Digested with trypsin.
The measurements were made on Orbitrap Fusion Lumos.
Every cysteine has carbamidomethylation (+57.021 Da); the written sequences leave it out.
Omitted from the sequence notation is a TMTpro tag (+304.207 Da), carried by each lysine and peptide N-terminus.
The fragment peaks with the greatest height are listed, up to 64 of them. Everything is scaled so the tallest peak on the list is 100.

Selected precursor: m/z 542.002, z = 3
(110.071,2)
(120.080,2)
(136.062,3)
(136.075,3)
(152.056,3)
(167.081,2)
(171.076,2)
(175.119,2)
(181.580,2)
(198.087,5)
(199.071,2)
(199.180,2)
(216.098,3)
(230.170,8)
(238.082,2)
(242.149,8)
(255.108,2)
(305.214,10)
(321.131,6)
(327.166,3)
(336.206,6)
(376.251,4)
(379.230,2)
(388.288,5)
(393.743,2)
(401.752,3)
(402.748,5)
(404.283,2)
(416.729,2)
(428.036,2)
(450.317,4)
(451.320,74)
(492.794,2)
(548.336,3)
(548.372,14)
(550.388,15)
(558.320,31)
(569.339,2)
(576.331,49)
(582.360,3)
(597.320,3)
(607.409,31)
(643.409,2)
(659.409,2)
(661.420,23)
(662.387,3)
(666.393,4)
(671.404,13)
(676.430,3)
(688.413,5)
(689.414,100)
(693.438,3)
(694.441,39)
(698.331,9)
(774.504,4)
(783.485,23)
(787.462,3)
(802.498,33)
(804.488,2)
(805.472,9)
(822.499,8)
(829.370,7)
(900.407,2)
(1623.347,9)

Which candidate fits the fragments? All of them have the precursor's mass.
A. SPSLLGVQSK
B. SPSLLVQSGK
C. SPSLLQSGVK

C, sequence SPSLLQSGVK. Count of matched b and y ions: 5 for A, 5 for B and 8 for C.

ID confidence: confident
Peak assignments: y1 (451.32); y2 (550.39); y3 (607.41); y4 (694.44); y5 (822.50); b3 (576.33); b4 (689.41); b5 (802.50); y4-H2O (676.43); y5-H2O (804.49); y5-NH3 (805.47); y5-H2O++ (402.75); b3-H2O (558.32); b4-H2O (671.40); a3 (548.34); a4 (661.42); a5 (774.50); int QS-H2O (198.09); int QS (216.10); int LQ (242.15); whole tag (305.21)